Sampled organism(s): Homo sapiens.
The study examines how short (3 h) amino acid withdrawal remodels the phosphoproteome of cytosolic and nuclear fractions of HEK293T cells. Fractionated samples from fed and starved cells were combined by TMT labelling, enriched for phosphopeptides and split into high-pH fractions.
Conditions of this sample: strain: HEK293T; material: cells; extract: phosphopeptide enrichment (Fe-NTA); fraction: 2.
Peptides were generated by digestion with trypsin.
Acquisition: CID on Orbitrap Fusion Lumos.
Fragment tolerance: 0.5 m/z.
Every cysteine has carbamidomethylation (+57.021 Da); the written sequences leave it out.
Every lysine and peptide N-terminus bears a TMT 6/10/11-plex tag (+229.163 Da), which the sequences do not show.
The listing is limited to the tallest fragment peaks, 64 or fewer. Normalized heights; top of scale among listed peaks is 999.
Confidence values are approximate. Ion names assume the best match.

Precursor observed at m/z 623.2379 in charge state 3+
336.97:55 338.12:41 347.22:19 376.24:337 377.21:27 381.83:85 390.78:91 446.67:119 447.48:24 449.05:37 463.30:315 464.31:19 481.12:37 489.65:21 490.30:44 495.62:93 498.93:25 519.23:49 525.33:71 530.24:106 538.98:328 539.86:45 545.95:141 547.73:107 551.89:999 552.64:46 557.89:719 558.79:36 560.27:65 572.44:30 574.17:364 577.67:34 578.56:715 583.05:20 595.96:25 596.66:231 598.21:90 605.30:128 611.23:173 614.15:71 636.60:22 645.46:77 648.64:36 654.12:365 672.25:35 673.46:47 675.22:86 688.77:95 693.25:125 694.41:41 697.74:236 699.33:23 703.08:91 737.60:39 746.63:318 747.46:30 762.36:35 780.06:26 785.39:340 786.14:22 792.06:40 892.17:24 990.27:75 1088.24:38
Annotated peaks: 376.24 is y1 +K; 463.30 is y2 +S; 578.56 is y3 +D; 693.25 is y4 +D; 390.78 is y5++ +S; 538.98 is y7++ +S[Phospho]E; 1088.24 is b6; 703.08 is b9++ +SDD; 746.63 is b10++ +S; 560.27 is y3-H2O; 675.22 is y4-H2O; 381.83 is y5-H2O++; 547.73 is y8-H3PO4++; 990.27 is b6-H3PO4; 495.62 is b6-H3PO4++; 654.12 is b9-H3PO4++; 697.74 is b10-H3PO4++; 446.67 is y6-NH3++ or y6-H2O++; 596.66 is b8-H3PO4++ or y8++; 377.21 is y1 iso1; 464.31 is y2 iso1
Candidate peptides:
#1 S[Phospho]LS[Phospho]DS[Phospho]ESDDSK [0.90]
PTMs: phosphorylation on S1, phosphorylation on S3 and phosphorylation on S5; Theoretical neutral mass: 1866.6980 Da; Intensity explained: 47%; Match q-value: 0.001; From protein: Chromobox protein homolog 3 (CBX3, Q13185); Residues: 93-103; Taxon: Homo sapiens; Precursor neutral mass: 1866.692 Da